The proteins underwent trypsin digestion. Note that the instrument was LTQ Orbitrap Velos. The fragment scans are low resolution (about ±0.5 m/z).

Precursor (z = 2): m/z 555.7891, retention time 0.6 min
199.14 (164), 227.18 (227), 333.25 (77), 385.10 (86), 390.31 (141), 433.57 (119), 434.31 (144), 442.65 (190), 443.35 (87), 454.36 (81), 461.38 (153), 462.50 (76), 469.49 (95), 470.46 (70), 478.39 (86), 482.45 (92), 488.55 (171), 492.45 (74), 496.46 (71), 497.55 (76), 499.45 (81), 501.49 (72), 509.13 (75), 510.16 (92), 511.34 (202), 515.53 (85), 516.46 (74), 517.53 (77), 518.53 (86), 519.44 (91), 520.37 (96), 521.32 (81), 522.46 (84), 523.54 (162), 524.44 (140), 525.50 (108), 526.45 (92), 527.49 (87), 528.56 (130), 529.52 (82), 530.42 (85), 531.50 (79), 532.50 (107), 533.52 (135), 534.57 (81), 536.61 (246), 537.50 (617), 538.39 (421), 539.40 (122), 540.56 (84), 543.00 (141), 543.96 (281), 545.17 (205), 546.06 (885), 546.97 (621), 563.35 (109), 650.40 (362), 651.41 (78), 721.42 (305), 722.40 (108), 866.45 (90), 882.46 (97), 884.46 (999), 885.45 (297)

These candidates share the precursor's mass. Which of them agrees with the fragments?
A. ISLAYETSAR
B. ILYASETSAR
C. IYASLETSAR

Answer B: ILYASETSAR. b and y ions with a match: 5 for A, 11 for B and 4 for C.

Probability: 99%
Fragment assignments: [(333.25, "y3+"), (434.31, "y4+"), (563.35, "y5+"), (650.40, "y6+"), (721.42, "y7+"), (884.46, "y8+"), (499.45, "y9++"), (227.18, "b2+"), (390.31, "b3+"), (461.38, "b4+"), (866.45, "y8-H2O+"), (443.35, "b4-H2O+"), (530.42, "b5-H2O+"), (651.41, "y6+ isotope"), (722.40, "y7+ isotope"), (885.45, "y8+ isotope")]